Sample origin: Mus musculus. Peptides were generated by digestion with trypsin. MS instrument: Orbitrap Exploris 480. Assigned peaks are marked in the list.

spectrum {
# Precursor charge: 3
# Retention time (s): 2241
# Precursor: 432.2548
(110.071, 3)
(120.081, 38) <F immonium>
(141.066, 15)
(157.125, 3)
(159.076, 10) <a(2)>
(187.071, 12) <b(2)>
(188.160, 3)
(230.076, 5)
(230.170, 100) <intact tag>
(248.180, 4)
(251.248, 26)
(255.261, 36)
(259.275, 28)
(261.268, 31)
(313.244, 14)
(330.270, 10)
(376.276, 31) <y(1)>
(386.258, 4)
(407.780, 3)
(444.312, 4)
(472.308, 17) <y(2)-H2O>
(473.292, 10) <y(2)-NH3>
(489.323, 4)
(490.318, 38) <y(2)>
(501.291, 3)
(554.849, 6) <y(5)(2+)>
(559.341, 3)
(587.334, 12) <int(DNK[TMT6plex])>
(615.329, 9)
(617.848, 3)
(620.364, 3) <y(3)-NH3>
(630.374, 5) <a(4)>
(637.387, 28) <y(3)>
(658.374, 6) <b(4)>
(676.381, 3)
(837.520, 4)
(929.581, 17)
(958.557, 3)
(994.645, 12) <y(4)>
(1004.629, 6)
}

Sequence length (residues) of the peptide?
A total of 7 residues.

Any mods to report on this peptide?
Yes, the following: a TMT 6/10/11-plex tag on K4 and a TMT 6/10/11-plex tag on K7.

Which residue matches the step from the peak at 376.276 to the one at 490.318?
Observed 114.042, residue mass 114.043, matched to asparagine (N).

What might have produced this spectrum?
ADNK[TMT6plex]FNK[TMT6plex] (confidence 99%)

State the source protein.
Immunoglobulin G-binding protein A (spa, P38507, Staphylococcus aureus), residues 212 to 218.

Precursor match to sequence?
That is an error of -1.6 ppm, since the calculated m/z is 432.2555.

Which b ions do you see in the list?
b2 and b4.

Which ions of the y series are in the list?
y1, y2, y3, y4 and y5.